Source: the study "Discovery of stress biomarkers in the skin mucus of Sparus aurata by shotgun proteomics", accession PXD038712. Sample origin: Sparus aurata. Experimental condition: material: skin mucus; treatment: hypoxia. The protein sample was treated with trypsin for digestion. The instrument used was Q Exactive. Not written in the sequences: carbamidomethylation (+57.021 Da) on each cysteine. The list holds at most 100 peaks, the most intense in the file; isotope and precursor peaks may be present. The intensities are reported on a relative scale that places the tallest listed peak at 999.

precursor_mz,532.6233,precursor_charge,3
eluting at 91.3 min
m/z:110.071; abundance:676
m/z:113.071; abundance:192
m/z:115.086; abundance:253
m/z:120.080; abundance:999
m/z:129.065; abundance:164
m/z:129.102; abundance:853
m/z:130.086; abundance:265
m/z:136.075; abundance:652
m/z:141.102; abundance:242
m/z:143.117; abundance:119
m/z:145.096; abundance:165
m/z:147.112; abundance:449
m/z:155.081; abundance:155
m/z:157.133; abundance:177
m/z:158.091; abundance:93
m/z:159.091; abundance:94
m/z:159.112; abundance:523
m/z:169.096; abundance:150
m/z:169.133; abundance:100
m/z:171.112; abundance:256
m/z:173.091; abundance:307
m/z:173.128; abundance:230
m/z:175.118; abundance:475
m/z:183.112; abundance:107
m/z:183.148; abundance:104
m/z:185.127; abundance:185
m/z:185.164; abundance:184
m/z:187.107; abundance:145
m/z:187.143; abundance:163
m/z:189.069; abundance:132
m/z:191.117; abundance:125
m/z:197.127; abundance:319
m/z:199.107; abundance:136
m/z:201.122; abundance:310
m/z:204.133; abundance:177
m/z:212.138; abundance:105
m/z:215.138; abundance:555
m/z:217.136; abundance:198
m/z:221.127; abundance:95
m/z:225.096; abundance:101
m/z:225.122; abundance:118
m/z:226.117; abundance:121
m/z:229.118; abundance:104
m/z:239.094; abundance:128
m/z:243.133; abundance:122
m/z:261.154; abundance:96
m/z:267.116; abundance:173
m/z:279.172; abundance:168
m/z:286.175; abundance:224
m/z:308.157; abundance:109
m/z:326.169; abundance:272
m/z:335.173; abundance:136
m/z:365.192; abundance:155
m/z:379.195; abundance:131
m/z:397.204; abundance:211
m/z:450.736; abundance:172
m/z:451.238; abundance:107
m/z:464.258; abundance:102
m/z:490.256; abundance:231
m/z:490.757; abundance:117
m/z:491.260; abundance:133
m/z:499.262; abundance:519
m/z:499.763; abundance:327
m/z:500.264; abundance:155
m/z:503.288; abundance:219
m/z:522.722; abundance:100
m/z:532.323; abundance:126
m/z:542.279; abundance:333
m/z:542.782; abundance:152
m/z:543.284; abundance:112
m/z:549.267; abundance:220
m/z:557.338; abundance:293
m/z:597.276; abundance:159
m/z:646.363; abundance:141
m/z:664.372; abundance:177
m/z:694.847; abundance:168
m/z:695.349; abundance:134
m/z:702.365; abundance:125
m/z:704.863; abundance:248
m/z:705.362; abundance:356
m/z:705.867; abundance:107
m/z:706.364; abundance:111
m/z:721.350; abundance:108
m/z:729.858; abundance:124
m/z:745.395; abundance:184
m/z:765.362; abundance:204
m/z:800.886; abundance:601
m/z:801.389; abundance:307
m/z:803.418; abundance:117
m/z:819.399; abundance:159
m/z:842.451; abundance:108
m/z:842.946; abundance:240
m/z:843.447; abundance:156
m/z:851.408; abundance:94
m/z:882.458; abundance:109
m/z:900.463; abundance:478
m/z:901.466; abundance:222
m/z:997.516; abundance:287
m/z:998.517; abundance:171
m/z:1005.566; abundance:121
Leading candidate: VGHAVLSINGVDVMGK
Match confidence: 99%
Runners-up: nothing close
Modifications: none; Elemental formula: C69H118N20O21S; Calculated mass: 1594.8501 Da; Intensity explained: 19%; From protein: Trafficking protein particle complex subunit (TRAPPC4, A0A671V2A3); Residues: 71-86; Precursor neutral mass: 1594.848 Da
Peak annotations:
imm(H)	110.071
a2	129.102
y1-NH3	130.086
y1	147.112
y2-NH3	187.107
y2	204.133
y3	335.173
b4	365.192
b5	464.258
y5	549.267
b7-H2O	646.363
b7	664.372
y7	705.362
y7 13C	706.364
y8	819.399
Further peaks fit a co-eluting peptide: YRGGYPALTEVMNK/3 at m/z 533.60, with y2 261.154, y4 491.260, b5 597.276, y6 721.350, b7 765.362